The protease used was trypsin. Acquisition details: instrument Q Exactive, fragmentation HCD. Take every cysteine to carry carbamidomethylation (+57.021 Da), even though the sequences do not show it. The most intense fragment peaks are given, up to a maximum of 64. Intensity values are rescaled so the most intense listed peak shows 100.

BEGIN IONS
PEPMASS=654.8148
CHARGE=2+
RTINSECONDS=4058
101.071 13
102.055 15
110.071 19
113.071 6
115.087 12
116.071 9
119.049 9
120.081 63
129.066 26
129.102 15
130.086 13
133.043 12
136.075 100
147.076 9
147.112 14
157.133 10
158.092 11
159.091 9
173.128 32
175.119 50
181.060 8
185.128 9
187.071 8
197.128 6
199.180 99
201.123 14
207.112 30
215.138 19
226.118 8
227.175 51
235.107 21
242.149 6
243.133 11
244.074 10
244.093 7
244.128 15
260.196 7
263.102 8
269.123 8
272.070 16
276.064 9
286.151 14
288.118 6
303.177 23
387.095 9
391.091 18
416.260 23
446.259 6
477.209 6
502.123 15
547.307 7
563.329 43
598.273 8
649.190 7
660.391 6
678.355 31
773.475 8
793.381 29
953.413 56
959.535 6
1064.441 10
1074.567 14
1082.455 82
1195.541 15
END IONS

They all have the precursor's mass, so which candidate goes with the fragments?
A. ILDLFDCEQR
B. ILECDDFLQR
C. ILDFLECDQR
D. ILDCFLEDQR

Which one? B, ILECDDFLQR. Count of matched b and y ions: 6 for A, 12 for B, 6 for C and 6 for D.

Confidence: confident, 99%
Ion assignments:
- a2, 199.180
- y8, 1082.455
- imm. F, 120.081
- y7, 953.413
- b2, 227.175
- y1, 175.119
- y4, 563.329
- y5, 678.355
- y6, 793.381
- y3, 416.260
- y2, 303.177
- internal DF-CO, 235.107
- internal LE-CO, 215.138
- internal CDD, 391.091
- imm. E, 102.055
- y9, 1195.541
- y2-NH3, 286.151
- imm. Q, 101.071
- imm. C(cam), 133.043
- internal LE, 243.133
- y1-NH3, 158.092
- y8-H2O, 1064.441
- internal CD, 276.064
- internal DF, 263.102
- y9²⁺, 598.273
- internal LQ, 242.149
- y7²⁺, 477.209